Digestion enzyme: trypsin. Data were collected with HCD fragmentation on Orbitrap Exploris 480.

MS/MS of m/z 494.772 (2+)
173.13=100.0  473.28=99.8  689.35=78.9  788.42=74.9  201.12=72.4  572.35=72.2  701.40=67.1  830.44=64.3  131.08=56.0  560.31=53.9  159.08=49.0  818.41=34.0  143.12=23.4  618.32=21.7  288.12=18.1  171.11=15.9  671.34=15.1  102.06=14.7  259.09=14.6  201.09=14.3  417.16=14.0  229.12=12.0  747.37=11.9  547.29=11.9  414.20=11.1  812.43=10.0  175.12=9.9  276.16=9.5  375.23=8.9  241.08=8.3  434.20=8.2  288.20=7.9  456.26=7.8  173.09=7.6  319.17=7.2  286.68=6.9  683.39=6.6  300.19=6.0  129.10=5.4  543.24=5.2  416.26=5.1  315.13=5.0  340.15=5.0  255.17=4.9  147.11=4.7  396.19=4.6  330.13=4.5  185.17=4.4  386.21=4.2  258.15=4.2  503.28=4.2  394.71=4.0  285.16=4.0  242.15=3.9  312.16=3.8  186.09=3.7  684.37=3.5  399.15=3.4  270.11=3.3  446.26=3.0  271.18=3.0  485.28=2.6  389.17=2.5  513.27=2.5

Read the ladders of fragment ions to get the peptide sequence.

The neutral mass of the precursor (m/z 494.772, 2+) is 987.529 Da.

Stepping through the y ions from the C-terminus, beginning from water plus a proton (19.018):
y1 147.11: +128.09 = K
y2 276.16: +129.05 = E
y3 375.23: +99.07 = V
y4 446.26: +71.03 = A
y5 503.28: +57.02 = G
y6 560.31: +57.03 = G
y7 689.35: +129.04 = E
y8 788.42: +99.07 = V
Intact peptide (MH+) less the final y ion: 200.12 = a gap that fits L/I + S, or T + V (order open)

Series: b; read from: N-terminus; start: a proton (1.007):
b2 201.12: +200.11 = a gap that fits L/I + S, or T + V (order open)
b3 300.19: +99.07 = V

Together the steps give {200.11}VEGGAVEK, with each open stretch written as its mass.

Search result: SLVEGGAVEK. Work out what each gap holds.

- SL: calculated 200.116, observed 200.11
Total: 987.524 Da calculated, 987.529 Da from the precursor.

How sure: 99%
Peak identities: 102.06 = immonium E, 129.10 = y1-H2O, 147.11 = y1, 173.13 = a2, 186.09 = GGA internal, 201.12 = b2, 258.15 = y2-H2O, 276.16 = y2, 285.16 = GGAV internal, 300.19 = b3, 315.13 = EGGA internal, 375.23 = y3, 394.71 = y8 2+, 446.26 = y4, 503.28 = y5, 560.31 = y6, 671.34 = y7-H2O, 689.35 = y7, 788.42 = y8
Probably co-isolated: SAEEVGQLR, 2+, precursor 494.76. Ions: 159.08 = b2, 175.12 = y1, 288.12 = b3, 288.20 = y2, 416.26 = y3, 417.16 = b4, 473.28 = y4, 572.35 = y5, 701.40 = y6, 830.44 = y7